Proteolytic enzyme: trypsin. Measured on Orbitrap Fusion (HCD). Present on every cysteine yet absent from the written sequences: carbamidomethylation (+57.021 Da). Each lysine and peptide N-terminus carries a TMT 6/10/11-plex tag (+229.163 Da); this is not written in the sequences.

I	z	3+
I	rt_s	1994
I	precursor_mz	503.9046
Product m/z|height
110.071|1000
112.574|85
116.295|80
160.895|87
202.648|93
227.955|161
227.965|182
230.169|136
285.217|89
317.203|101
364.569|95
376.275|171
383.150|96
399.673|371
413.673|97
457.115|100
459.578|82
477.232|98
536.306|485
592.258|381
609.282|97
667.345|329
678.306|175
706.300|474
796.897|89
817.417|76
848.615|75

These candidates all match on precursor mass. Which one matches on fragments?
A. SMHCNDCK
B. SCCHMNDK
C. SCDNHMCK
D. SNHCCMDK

C, sequence SCDNHMCK. Matched ions (b and y): 3 for A, 3 for B, 7 for C and 2 for D.

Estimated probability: 99%
Explained peaks: 376.275 y(1), 536.306 y(2), 667.345 y(3), 317.203 b(1), 477.232 b(2), 592.258 b(3), 706.300 b(4), 413.673 b(5)-17(2+), 678.306 a(4), 383.150 int NHM, 110.071 imm. H, 230.169 intact tag